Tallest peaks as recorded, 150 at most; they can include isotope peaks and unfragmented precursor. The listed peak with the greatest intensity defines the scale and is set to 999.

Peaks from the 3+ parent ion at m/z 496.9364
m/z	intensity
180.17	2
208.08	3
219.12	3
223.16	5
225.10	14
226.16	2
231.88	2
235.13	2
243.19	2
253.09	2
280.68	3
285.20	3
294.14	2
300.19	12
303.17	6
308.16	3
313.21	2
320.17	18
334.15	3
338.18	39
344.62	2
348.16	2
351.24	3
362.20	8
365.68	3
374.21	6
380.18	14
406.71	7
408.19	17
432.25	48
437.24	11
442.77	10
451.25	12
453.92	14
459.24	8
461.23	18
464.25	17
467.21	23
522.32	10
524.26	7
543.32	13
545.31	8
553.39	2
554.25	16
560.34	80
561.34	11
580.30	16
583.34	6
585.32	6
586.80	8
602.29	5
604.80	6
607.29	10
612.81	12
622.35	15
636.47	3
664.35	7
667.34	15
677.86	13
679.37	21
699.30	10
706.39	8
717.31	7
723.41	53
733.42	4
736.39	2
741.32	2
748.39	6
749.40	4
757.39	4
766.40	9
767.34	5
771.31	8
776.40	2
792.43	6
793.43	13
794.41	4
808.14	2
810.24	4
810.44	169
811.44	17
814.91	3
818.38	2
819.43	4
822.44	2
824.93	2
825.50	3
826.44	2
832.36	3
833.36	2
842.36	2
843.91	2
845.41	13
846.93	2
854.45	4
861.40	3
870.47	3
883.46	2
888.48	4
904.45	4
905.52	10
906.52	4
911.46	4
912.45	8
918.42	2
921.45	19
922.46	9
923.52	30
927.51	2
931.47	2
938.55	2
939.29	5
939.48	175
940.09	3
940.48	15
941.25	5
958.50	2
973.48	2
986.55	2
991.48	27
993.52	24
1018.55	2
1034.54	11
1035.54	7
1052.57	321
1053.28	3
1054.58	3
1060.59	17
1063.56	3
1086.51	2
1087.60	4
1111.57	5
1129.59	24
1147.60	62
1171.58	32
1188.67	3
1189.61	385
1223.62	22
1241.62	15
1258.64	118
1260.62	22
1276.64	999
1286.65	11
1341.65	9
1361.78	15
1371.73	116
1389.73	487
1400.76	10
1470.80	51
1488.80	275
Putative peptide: VLSHLESYKKRE, 0.99
Molecular formula: C66H109N19O20 | Mass error: -14.9 ppm | Intensity explained: 80% | Cleavages seen: 9 of 11 | Protein match: Cytochrome c oxidase subunit 8A, mitochondrial (Cox8a, P80433) | Location: 58-69
Peak labels: y(10) = 1276.64, y(11) = 1389.73, y(9) = 1189.61, y(8) = 1052.57, parent = 1488.80, y(7) = 939.48, y(6) = 810.44, y(10)-H2O = 1258.64, y(11)-H2O = 1371.73, y(4) = 560.34, y(5) = 723.41, y(3) = 432.25, internal LSH = 338.18, y(9)-H2O = 1171.58, b(6) = 679.37, y(7)-H2O = 921.45, internal LSH-H2O = 320.17, y(7)-H2O(2+) = 461.23, y(6)+i = 811.44, y(7)+i = 940.48, internal HLE = 380.18, y(4)-NH3 = 543.32, b(3) = 300.19, y(8)-H2O = 1034.54, y(4)+i = 561.34, b(4) = 437.24, y(7)-H2O+i = 922.46, b(7) = 766.40, y(5)-NH3 = 706.39, y(5)(2+) = 362.20, y(9)-NH3(2+) = 586.80, y(8)-H2O+i = 1035.54, y(6)-H2O = 792.43, b(7)-H2O = 748.39, b(7)-H2O+i = 749.40, b(8)-H2O = 911.46, y(4)(2+) = 280.68, internal KR = 285.20, b(4)(2+) = 219.12

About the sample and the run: Material from Rattus norvegicus was analysed. Sample conditions: material: striatal slice releasate; extract: C18 microbead capture. Take into account that no protease digestion was applied to these peptides. Mass spectrometer: timsTOF Pro 2.